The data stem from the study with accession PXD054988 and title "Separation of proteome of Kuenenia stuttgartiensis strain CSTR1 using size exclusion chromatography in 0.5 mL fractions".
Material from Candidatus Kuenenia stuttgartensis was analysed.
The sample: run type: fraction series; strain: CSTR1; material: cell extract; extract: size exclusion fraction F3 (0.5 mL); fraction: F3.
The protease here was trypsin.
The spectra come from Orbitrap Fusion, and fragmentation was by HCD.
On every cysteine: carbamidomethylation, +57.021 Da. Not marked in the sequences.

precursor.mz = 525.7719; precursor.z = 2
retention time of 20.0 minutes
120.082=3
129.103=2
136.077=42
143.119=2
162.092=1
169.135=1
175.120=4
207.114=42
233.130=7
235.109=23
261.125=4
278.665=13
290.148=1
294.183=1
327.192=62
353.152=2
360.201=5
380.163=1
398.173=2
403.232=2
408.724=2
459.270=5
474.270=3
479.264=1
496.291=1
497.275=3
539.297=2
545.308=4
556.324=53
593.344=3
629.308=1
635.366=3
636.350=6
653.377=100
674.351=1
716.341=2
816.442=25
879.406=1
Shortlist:
#1 SFYPPVGQR (confidence 99%)
Modifications: none; Elemental formula: C49H71N13O13; Calculated monoisotopic mass: 1049.5294 Da; Share of listed intensity explained: 92%; Bond coverage: 6 of 8; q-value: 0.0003; Source protein: Putative cytochrome c6 (Soluble cytochrome f, cytochrome c553) (petJ, Q1Q7J0); Precursor neutral mass: 1049.529 Da; Stretches of unproven order: S1-F2, G7-Q8
Peak identities:
175.120  y1+
360.201  y3+
459.270  y4+
556.324  y5+
278.665  y5++
653.377  y6+
327.192  y6++
816.442  y7+
408.724  y7++
235.109  b2+
398.173  b3+
539.297  y5-NH3+
636.350  y6-NH3+
380.163  b3-H2O+
207.114  a2+
233.130  YP-CO internal
261.125  YP internal
294.183  PPV internal
479.264  PPVGQ internal
120.082  imm F
136.077  imm Y